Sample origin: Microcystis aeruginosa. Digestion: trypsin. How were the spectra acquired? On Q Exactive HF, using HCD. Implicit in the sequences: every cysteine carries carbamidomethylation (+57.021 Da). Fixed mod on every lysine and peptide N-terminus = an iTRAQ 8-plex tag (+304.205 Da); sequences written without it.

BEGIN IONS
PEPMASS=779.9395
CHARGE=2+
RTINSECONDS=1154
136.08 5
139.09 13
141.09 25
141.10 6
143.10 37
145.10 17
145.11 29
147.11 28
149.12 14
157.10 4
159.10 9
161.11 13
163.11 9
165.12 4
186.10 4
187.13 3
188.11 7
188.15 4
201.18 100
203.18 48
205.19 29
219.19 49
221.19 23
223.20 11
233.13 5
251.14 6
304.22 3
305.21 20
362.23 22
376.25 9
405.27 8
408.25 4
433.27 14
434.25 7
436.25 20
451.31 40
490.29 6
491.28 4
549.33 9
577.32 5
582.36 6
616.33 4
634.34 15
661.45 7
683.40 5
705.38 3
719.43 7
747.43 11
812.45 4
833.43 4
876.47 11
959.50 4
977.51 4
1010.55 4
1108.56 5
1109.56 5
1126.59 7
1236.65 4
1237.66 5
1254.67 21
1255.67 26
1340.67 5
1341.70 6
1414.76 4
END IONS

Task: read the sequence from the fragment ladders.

A neutral mass of 1557.864 Da follows from the precursor at m/z 779.9395 with charge 2+.

Starting from water plus a proton (19.018), the y series reads from the C-terminus:
y1 451.31: +432.29 = K(+304.21)
y2 582.36: +131.05 = M
y3 683.40: +101.04 = T
y4 812.45: +129.05 = E
Gap from the last y ion to MH+: 746.42 = an unassigned stretch

b ladder, read from the N-terminal end, beginning with a proton (1.007):
b1 362.23: +361.22 = G with the terminal +304.21
b2 433.27: +71.04 = A
b3 490.29: +57.02 = G
b4 577.32: +87.03 = S
b5 634.34: +57.02 = G
b6 747.43: +113.09 = L/I
b7 876.47: +129.04 = E
b8 977.51: +101.04 = T
b9 1108.56: +131.05 = M
From the final b ion to the whole peptide (MH+ minus water): 432.30 = K(+304.21)

Calculated mass 1557.865 Da; matched peptide GAGSGIETMK. The steps do not tell L from I, so the letters chosen there are not shown by the ladders.

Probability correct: 0.99
Peak annotations:
* 305.21 = tag ion
* 362.23 = b1
* 405.27 = a2
* 433.27 = b2
* 451.31 = y1
* 490.29 = b3
* 549.33 = a4
* 577.32 = b4
* 582.36 = y2
* 616.33 = b5-H2O
* 634.34 = b5
* 683.40 = y3
* 719.43 = a6
* 747.43 = b6
* 812.45 = y4
* 876.47 = b7
* 959.50 = b8-H2O
* 977.51 = b8
* 1108.56 = b9
* 1109.56 = b9 isotope